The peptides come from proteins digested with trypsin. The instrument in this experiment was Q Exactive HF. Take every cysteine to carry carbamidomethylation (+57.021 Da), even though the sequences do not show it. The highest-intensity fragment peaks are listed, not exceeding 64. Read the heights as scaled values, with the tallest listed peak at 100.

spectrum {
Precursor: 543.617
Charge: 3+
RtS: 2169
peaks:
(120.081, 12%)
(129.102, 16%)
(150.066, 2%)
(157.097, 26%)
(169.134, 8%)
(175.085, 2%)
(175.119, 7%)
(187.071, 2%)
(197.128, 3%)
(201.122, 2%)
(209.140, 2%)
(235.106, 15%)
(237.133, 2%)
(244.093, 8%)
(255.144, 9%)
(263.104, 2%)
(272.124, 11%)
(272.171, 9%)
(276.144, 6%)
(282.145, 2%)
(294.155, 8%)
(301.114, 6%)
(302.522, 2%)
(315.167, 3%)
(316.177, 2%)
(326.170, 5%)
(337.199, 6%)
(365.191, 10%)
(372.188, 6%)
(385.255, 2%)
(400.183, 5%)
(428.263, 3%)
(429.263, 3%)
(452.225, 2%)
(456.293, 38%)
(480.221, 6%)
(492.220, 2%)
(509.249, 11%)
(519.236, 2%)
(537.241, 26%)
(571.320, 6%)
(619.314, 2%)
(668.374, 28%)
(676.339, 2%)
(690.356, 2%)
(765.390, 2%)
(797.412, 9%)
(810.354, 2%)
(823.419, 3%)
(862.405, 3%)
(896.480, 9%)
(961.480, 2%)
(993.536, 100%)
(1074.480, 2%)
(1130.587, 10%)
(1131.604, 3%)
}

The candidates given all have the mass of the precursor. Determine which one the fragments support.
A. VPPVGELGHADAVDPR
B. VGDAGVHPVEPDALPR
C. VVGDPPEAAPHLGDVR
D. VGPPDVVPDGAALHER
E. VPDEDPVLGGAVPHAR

Which one? B, VGDAGVHPVEPDALPR. Number of matched b and y ions: 5 for A, 15 for B, 2 for C, 3 for D and 3 for E.

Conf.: 0.99
Annotated peaks:
993.536,y9+
456.293,y4+
668.374,y6+
157.097,b2+
129.102,a2+
272.124,b3+
1130.587,y10+
365.191,AGVH internal
255.144,y2-NH3+
797.412,y7+
896.480,y8+
272.171,y2+
294.155,GVH internal
244.093,GDA internal
169.134,PV-CO internal
175.119,y1+
571.320,y5+
301.114,GDAG internal
372.188,a5+
326.170,PVE internal
400.183,b5+
197.128,PV internal
765.390,y15++
385.255,y3+
237.133,VH internal
187.071,DA internal
209.140,VH-CO internal
961.480,b10+